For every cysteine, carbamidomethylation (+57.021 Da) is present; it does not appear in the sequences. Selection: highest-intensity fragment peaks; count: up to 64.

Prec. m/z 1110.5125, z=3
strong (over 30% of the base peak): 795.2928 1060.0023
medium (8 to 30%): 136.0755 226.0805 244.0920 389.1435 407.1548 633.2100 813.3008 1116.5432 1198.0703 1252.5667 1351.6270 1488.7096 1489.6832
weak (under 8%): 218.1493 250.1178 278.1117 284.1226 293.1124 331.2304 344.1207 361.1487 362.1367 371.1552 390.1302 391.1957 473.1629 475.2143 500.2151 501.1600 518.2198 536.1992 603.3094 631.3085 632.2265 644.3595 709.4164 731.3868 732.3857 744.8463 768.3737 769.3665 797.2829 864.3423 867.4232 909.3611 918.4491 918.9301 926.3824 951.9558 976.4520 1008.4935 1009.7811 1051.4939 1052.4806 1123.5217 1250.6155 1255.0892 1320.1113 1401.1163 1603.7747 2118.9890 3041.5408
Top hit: (ac)-SRENYENYIPADSFIHVEDYNSPSELAK
Confidence: 0.99
Elemental formula: C147H213N37O52
Calculated monoisotopic mass: 3328.5160 Da
Bonds covered: 14 of 27
From protein: 4-galactosyl-N-acetylglucosaminide 3-alpha-L-fucosyltransferase 9 (FUT9, Q9Y231)
Organism: Homo sapiens
Order not fixed by the main ion series: S1-E6, P10-D12, S13-I15, Y20-N21, P23-E25, A27-K28
Assignments: y_2 at 218.1493, y_3 at 331.2304, y_6 at 644.3595, y_7 at 731.3868, y_9 at 1008.4935, y_10 at 1123.5217, y_11 at 1252.5667, y_12 at 1351.6270, y_13 at 1488.7096, y_13(2+) at 744.8463, y_16(2+) at 918.4491, y_19 at 2118.9890, y_19(2+) at 1060.0023, y_20(2+) at 1116.5432, y_21(2+) at 1198.0703, y_22(2+) at 1255.0892, y_19-17(2+) at 1051.4939, int EN-18 at 226.0805, int EN at 244.0920, int NY-28 at 250.1178, int NY at 278.1117, int PAD at 284.1226, int YE at 293.1124, int PADS at 371.1552, int ENY-18 at 389.1435, int NYI at 391.1957, int ENY at 407.1548, int PADSF at 518.2198, int ENYE at 536.1992, int PADSFI at 631.3085, Y immonium at 136.0755

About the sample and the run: Derived from Homo sapiens. Frag. method: HCD.